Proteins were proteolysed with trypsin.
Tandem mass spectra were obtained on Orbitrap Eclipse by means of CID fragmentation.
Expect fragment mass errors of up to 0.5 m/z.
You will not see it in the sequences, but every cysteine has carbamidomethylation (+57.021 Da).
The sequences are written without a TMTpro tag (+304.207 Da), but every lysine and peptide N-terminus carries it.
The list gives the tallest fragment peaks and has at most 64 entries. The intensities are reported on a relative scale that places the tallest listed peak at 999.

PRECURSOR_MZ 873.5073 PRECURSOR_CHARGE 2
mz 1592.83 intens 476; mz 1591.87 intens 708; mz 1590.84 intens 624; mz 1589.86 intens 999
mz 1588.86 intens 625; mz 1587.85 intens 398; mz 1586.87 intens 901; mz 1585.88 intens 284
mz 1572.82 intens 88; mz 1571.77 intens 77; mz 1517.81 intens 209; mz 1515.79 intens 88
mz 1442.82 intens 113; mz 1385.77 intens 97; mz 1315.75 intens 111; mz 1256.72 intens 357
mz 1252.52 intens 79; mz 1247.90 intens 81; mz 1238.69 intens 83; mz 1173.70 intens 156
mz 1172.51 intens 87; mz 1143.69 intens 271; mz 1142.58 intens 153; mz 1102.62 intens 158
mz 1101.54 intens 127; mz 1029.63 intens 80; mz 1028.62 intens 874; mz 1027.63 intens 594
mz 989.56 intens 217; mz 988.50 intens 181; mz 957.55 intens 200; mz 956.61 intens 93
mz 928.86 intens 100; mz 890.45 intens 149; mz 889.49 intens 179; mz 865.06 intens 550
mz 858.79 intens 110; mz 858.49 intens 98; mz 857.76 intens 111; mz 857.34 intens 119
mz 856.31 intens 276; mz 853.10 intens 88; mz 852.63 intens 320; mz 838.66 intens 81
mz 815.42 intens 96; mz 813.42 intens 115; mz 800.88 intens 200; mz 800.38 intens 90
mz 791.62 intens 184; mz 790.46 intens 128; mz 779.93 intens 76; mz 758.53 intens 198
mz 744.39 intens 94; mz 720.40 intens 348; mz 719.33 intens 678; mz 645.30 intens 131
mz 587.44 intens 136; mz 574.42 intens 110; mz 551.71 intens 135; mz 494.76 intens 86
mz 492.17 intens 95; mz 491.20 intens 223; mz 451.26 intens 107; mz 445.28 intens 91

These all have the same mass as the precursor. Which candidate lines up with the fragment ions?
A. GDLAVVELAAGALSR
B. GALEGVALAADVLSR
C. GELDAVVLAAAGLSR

Best fit: C

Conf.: confident, 99%
Labelled peaks: 574.42 = y6, 645.30 = y7, 758.53 = y8, 956.61 = y10, 1027.63 = y11, 1142.58 = y12, 491.20 = b2, 719.33 = b4, 790.46 = b5, 889.49 = b6, 988.50 = b7, 1101.54 = b8, 1172.51 = b9, 1571.77 = b14, 1238.69 = y13-NH3, 492.17 = b2 13C, 720.40 = b4 13C, 1572.82 = b14 13C